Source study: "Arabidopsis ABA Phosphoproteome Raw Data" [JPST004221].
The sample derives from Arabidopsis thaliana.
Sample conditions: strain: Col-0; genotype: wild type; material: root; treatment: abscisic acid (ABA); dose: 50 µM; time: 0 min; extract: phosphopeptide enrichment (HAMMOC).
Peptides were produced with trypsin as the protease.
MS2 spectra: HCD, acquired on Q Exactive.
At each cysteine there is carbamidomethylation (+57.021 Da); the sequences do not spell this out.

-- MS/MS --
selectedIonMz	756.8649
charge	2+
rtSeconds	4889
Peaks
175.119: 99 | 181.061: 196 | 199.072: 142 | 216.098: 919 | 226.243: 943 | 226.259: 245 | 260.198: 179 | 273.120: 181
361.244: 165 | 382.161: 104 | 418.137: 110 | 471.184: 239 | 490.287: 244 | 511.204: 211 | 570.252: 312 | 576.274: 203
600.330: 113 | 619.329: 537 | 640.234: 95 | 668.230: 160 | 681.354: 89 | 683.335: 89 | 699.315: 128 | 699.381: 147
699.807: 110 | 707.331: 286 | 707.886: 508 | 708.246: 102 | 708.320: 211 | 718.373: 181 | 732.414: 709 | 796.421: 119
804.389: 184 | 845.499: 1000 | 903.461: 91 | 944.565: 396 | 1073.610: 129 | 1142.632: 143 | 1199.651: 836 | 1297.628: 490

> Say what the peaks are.
y2 +IK (260.198), y3 +T (361.244), y4 +E (490.287), y5 +E (619.329), y6 +L (732.414), y7 +L (845.499), y8 +V (944.565), y9 +E (1073.610), y11 +GS[+79.9663] (1297.628), b2 +SQ (216.098), b3 +G (273.120), b6 +S[+79.9663]EV (668.230), y10-H3PO4 (1142.632), y11-H3PO4 (1199.651), y11-H3PO4 2+ (600.330), b2-NH3 (199.072), b5-H3PO4 (471.184), b6-H3PO4 (570.252), b7-H3PO4 (683.335), b8-H3PO4 (796.421), a6 (640.234)

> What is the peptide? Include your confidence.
{"SQGS[+79.9663]EVLLEETIK": "high, 99%"}

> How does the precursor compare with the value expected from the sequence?
By calculation the m/z is 756.8633, which means an error of +2.1 ppm.

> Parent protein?
(thale cress) hypothetical protein (AT9943_LOCUS8862, A0A7G2EFB2), residues 77 to 89 (shared; other genes: 4).

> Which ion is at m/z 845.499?
The identity of the m/z 845.499 peak is y7: the last 7 residues (LLEETIK), charge 1+.